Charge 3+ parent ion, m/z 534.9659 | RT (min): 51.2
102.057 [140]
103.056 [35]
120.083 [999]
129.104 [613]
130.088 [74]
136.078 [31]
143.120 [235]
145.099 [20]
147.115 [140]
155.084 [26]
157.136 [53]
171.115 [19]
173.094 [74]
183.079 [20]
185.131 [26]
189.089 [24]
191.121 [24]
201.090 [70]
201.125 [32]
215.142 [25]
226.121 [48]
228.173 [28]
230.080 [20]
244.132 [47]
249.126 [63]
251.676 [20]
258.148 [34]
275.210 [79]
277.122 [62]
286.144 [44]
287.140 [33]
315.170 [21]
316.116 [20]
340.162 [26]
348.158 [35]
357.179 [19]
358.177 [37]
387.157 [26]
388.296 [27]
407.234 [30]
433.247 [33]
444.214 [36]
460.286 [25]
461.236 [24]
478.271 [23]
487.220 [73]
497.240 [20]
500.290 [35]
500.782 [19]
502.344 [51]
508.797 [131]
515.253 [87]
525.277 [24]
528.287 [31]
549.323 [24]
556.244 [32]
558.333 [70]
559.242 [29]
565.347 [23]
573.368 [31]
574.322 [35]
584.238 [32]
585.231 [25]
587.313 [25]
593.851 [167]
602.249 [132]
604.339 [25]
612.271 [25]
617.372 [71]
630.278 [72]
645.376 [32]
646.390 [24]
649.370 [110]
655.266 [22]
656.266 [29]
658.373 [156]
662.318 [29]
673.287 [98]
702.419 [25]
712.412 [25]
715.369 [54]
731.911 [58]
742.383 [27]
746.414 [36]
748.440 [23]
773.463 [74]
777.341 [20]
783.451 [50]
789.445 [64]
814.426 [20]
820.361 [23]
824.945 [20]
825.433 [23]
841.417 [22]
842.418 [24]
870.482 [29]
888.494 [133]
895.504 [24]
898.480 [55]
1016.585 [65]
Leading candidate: unidentified
Measured neutral mass: 1601.876 Da

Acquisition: Recorded for this sample: material: bacterial cells; medium: meat simulation medium; time: exponential growth phase. Digestion protease: trypsin. Instrument: Q Exactive HF-X, HCD.